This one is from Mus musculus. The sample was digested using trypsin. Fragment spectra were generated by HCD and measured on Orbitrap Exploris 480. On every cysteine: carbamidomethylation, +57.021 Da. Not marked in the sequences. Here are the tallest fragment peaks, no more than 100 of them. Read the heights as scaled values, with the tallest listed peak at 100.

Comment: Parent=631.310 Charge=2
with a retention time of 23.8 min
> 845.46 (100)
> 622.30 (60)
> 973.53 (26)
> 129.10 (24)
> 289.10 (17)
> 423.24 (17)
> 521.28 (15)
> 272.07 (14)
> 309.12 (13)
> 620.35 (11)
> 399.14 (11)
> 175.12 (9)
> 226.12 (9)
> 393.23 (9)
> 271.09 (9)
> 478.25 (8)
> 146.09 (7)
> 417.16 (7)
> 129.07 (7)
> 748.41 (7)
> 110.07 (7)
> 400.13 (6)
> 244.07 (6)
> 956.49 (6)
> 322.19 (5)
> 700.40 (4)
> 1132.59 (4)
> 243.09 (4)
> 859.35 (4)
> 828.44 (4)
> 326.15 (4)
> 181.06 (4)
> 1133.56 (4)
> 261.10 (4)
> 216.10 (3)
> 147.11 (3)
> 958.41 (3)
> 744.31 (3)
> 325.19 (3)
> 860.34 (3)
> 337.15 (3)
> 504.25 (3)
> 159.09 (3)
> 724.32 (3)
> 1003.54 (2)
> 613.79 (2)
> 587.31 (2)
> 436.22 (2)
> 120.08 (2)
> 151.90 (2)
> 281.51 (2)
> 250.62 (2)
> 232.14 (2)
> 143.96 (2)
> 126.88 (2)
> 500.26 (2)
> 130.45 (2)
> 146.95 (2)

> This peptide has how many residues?
10 residues in total.

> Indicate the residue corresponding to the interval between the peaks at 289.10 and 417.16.
With a residue mass of 128.06, glutamine (Q) matches the gap of 128.06.

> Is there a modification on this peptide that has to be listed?
No reportable modification.

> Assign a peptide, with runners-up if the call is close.
QCQPQVQAFR
Assignment confidence: 0.99

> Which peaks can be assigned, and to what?
- F immonium, 120.08
- y1, 175.12
- int QP, 226.12
- a2, 261.10
- b2-18, 271.09
- b2-17, 272.07
- b2, 289.10
- y2, 322.19
- int PQV, 325.19
- y3, 393.23
- b3-18, 399.14
- b3-17, 400.13
- b3, 417.16
- y7^2, 423.24
- y4-17, 504.25
- y4, 521.28
- y5, 620.35
- precursor-18^2, 622.30
- b6-17, 724.32
- y6, 748.41
- y7-17, 828.44
- y7, 845.46
- y8-17, 956.49
- y8, 973.53
- y9, 1133.56